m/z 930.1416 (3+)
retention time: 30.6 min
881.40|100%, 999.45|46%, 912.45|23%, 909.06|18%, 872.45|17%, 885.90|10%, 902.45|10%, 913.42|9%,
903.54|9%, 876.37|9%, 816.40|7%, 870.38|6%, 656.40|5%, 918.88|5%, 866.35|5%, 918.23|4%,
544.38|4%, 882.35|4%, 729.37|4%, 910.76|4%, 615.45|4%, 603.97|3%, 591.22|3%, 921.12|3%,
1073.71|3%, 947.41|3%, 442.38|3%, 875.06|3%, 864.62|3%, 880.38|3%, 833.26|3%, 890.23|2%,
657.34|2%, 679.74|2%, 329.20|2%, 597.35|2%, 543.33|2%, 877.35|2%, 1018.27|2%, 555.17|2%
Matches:
#1 [TMT6plex]-K[TMT6plex]S[Phospho]PLIESTANM[Oxidation]DNNQSQK[TMT6plex] (prob. 85%)
Modifications: a TMT 6/10/11-plex tag on the N-terminus, a TMT 6/10/11-plex tag on K1, phosphorylation on S2, oxidation on M11 and a TMT 6/10/11-plex tag on K18; Chemical formula: C105[13C]12H198N28[15N]3O42PS; Explained intensity: 19%; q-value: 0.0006; Order not fixed by the main ion series: K1-S2, P3-E6, S7-D12, N13-Q15, S16-K18
What each peak is: 591.22 [y_3], 947.41 [y_6], 1018.27 [y_16++], 603.97 [b_6++], 816.40 [y_5-NH3], 656.40 [b_2-H3PO4], 555.17 [b_6-H3PO4++], 872.45 [b_12-H3PO4++], 912.45 [b_12-H2O++], 657.34 [b_2-H3PO4 iso1]

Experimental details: The biological source of the sample is Homo sapiens. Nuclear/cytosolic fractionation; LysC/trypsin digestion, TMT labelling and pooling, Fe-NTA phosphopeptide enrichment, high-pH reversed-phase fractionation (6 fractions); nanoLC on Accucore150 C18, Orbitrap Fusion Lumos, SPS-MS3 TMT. The sample: strain: HEK293T; material: cells; extract: phosphopeptide enrichment (Fe-NTA); fraction: 6. The digest was prepared with trypsin. Acquisition details: instrument Orbitrap Fusion Lumos, fragmentation CID. Fragment masses are of low resolution, good to about 0.5 m/z.